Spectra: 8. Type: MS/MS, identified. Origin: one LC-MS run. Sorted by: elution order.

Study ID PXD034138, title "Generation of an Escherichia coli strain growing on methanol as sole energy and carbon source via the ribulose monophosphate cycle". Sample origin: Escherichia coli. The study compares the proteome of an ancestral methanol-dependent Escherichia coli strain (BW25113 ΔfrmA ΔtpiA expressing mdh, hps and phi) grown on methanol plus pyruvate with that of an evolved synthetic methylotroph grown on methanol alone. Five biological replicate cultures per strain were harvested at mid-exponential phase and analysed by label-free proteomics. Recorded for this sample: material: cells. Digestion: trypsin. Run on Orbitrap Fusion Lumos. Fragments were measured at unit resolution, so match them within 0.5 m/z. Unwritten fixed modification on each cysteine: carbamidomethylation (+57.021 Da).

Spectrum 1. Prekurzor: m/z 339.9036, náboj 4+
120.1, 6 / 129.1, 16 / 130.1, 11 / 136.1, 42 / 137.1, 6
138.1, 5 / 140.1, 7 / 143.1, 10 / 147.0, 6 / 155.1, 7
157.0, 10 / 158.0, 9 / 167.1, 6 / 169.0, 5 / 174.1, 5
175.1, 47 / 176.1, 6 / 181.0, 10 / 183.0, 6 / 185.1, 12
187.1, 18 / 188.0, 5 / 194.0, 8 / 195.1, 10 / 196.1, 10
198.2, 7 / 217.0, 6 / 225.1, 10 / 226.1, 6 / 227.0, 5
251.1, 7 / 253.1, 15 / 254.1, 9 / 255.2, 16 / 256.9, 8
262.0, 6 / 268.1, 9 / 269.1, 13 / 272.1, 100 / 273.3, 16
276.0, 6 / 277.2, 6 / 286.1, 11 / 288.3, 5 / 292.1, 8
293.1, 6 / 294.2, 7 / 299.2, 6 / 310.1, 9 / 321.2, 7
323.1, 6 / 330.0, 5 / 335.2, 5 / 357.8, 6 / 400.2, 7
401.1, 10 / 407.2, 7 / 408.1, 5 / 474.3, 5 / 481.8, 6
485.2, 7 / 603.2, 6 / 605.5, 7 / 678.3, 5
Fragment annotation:
- y1, 175.1
- y2, 272.1
- y6, 678.3
- y1-H2O, 157.0
- y2-NH3, 255.2
- Y immonium, 136.1
Candidate: DDERYPGHDPR (very likely)
PTMs: none
Protein match: 2,3-bisphosphoglycerate-dependent phosphoglycerate mutase (gpmA, P62709)

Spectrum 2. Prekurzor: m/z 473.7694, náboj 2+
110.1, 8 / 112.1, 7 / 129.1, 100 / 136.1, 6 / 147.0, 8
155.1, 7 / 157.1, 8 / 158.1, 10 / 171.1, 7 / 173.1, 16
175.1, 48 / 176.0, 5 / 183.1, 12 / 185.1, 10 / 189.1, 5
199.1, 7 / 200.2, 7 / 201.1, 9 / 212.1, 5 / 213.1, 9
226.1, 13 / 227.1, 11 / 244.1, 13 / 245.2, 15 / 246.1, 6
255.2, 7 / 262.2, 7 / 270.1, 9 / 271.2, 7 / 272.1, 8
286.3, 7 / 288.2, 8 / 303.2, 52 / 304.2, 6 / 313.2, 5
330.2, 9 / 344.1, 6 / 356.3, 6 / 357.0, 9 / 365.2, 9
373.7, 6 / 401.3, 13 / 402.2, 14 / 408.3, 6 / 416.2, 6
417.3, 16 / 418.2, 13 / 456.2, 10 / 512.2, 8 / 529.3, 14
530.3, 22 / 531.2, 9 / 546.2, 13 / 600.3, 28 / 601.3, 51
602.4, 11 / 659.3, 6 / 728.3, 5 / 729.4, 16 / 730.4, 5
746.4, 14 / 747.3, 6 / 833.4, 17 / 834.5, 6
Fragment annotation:
- y1, 175.1
- y6, 659.3
- y6 2+, 330.2
- y7, 746.4
- y7 2+, 373.7
- y8, 833.4
- y8 2+, 417.3
- b2, 201.1
- b3, 288.2
- b4, 416.2
- y1-H2O, 157.1
- y1-NH3, 158.1
- y7-H2O, 728.3
- y7-NH3, 729.4
- b2-H2O, 183.1
- b3-H2O, 270.1
- a2, 173.1
- y7-NH3 iso1, 730.4
- y7 iso1, 747.3
- y8 iso1, 834.5
Candidate: LSSQSVIGR (very likely) or SSKVEQLR (long shot)
PTMs: none

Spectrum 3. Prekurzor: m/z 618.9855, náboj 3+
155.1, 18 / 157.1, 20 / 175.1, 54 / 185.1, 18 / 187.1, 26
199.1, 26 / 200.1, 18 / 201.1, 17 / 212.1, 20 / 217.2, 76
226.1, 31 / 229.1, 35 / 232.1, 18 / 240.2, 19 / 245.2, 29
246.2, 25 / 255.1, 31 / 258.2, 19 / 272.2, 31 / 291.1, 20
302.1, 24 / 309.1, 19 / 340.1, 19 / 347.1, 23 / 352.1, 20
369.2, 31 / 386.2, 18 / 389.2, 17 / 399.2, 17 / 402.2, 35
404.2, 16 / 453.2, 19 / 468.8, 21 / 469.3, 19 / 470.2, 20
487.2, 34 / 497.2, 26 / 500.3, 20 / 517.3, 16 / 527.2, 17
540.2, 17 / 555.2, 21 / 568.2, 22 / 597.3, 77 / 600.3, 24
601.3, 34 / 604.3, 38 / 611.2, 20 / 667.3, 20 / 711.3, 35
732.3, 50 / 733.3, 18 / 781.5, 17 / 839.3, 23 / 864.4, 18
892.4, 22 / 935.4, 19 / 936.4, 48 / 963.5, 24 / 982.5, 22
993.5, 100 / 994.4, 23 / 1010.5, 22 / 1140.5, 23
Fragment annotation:
- y1, 175.1
- y3, 402.2
- y4, 517.3
- y5, 604.3
- y6, 732.3
- y9 2+, 487.2
- y18 3+, 600.3
- b2, 155.1
- b3, 212.1
- b5, 340.1
- b7, 611.2
- b11 2+, 470.2
- b12, 1010.5
- y1-H2O, 157.1
- b10-H2O, 864.4
- y4-NH3 or y14-H2O 3+, 500.3
- y6 iso1, 733.3
Candidate: GPGAGRDVTAGAIQSDINR (near certain)
PTMs: none
Protein match: Bifunctional aspartokinase/homoserine dehydrogenase 2 (metL, P00562)

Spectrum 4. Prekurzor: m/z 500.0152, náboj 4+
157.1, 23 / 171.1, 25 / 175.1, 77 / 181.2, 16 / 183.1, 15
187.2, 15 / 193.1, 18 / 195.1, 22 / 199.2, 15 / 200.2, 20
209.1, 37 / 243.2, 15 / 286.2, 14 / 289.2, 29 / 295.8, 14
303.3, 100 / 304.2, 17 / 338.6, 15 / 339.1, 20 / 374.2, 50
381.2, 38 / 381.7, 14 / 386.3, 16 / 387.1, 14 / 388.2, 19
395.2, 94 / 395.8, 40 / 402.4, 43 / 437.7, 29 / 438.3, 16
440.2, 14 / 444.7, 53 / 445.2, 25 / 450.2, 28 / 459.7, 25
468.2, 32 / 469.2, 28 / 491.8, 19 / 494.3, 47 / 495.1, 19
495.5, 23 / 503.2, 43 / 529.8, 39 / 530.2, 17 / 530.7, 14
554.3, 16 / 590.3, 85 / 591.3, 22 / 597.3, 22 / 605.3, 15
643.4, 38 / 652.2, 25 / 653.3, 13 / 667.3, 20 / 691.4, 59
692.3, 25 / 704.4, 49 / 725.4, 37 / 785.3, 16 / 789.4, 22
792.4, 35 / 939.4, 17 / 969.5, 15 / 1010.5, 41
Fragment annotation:
- y1, 175.1
- y2, 303.3
- y3, 374.2
- y4, 503.2
- y5, 590.3
- y5 2+, 295.8
- y6, 691.4
- y7, 792.4
- y8, 939.4
- y9, 1010.5
- b8, 789.4
- b8 2+, 395.2
- b9 2+, 444.7
- b10 2+, 494.3
- b11 2+, 529.8
- b14 2+, 704.4
- y2-NH3, 286.2
- b10-H2O, 969.5
- a2 or y1-H2O, 157.1
- y11 2+ or y17 3+, 605.3
- y5 iso1, 591.3
- y6 iso1, 692.3
Candidate: LAHAMGAHVVAFTTSEAKR (near certain)
PTMs: none
Protein match: Aldehyde reductase YahK (yahK, P75691)

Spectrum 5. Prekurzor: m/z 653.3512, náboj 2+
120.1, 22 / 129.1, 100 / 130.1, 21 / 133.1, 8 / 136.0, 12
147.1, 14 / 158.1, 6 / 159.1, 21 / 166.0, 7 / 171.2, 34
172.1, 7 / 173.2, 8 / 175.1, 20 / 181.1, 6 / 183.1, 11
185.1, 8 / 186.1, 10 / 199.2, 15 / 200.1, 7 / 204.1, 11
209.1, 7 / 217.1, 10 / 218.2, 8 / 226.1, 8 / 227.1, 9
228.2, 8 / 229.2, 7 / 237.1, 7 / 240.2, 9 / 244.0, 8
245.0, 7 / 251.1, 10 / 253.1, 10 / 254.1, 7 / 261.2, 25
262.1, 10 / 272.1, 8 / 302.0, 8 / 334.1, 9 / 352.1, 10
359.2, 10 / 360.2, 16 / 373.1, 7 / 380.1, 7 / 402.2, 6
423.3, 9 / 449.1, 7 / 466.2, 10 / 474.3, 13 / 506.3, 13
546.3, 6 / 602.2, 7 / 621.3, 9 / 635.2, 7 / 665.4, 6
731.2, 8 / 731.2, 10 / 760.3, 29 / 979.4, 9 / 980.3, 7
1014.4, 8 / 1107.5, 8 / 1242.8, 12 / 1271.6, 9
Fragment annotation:
- y1, 147.1
- y2, 204.1
- y3, 261.2
- y4, 360.2
- y5, 474.3
- y6, 621.3
- y9, 979.4
- y10, 1107.5
- b2, 199.2
- y1-H2O, 129.1
- y2-H2O, 186.1
- y3-NH3, 244.0
- b2-H2O, 181.1
- a2, 171.2
- F immonium, 120.1
- W immonium, 159.1
- y9 iso1, 980.3
Candidate: VVKGDWFNVGGK (near certain)
PTMs: none
Protein match: Bifunctional polyhydroxybutyrate synthase / ABC transporter periplasmic binding protein (ydcS, P76108)

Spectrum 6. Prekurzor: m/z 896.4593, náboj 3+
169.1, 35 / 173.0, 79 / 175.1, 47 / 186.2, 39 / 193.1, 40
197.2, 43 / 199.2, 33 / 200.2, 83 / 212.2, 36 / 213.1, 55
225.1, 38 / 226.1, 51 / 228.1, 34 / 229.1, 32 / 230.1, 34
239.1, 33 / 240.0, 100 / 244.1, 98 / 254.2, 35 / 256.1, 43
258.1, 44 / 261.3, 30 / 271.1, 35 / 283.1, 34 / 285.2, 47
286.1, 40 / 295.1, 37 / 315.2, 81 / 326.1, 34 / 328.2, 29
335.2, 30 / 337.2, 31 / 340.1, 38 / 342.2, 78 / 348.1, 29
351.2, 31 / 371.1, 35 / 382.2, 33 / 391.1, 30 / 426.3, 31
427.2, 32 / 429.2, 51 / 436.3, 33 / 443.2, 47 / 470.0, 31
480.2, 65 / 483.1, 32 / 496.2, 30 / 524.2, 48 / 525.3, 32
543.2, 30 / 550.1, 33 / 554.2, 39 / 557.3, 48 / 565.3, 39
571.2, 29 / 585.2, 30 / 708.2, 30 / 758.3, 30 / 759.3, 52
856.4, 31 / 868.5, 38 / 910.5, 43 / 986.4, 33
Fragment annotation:
- y3, 315.2
- y4, 429.2
- y5, 543.2
- y7, 758.3
- y9, 986.4
- b2, 173.0
- b3, 244.1
- b14-H2O 3+, 496.2
Candidate: DGAQKEADKLGYNLVVLDSQNNPAK (very likely)
PTMs: none
Protein match: Ribose import binding protein RbsB (rbsB, P02925)

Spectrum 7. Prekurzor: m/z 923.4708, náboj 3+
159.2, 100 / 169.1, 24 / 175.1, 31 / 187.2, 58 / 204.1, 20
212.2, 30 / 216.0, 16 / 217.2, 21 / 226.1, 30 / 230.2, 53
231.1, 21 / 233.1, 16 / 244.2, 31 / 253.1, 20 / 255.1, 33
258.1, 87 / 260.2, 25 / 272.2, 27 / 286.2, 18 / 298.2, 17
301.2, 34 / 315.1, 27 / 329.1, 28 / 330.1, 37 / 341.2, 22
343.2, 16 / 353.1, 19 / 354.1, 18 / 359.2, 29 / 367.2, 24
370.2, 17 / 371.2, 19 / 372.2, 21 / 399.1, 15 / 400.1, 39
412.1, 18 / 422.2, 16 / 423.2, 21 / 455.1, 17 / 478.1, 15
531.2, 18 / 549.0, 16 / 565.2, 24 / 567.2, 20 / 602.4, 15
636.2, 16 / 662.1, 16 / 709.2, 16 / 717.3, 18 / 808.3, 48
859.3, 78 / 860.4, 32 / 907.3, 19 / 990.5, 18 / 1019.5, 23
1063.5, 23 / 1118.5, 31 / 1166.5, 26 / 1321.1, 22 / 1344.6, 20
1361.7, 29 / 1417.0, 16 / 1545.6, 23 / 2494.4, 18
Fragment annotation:
- y2, 260.2
- y5, 531.2
- y6, 602.4
- y7, 717.3
- y12, 1166.5
- b2, 258.1
- b3, 329.1
- b4, 400.1
- b6 2+, 315.1
- b11 2+, 567.2
- y3-H2O, 341.2
- a2, 230.2
- a3, 301.2
- a4, 372.2
- y3 or y7 2+, 359.2
- W immonium, 159.2
Candidate: AWAATQSAAFKNEIIPTGGHDADGVLK (very likely)
PTMs: none
Protein match: 3-ketoacyl-CoA thiolase FadA (fadA, P21151)

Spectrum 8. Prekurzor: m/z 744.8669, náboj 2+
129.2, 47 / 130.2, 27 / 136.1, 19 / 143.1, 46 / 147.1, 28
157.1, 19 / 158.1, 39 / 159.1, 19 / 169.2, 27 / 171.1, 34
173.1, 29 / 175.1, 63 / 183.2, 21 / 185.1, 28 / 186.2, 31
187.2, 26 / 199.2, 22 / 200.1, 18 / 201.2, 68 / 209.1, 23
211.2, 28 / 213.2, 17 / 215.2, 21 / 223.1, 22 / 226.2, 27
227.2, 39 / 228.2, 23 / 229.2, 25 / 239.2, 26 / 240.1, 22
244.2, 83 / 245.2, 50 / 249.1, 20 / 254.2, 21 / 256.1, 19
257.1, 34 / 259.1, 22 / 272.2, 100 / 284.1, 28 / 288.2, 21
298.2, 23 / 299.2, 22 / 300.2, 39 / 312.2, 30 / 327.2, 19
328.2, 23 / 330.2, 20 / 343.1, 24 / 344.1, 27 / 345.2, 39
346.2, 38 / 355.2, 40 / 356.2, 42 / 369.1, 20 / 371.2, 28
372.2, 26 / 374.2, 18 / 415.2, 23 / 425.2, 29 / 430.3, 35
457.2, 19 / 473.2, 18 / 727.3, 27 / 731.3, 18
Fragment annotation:
- y1, 175.1
- y4, 430.3
- y6, 731.3
- b2, 186.2
- y1-H2O, 157.1
- b2-NH3, 169.2
- a2, 158.1
Candidate: NALDCALWDLAAR (very likely)
PTMs: only the fixed ones
Protein match: L-Ala-D/L-Glu epimerase (ycjG, P51981)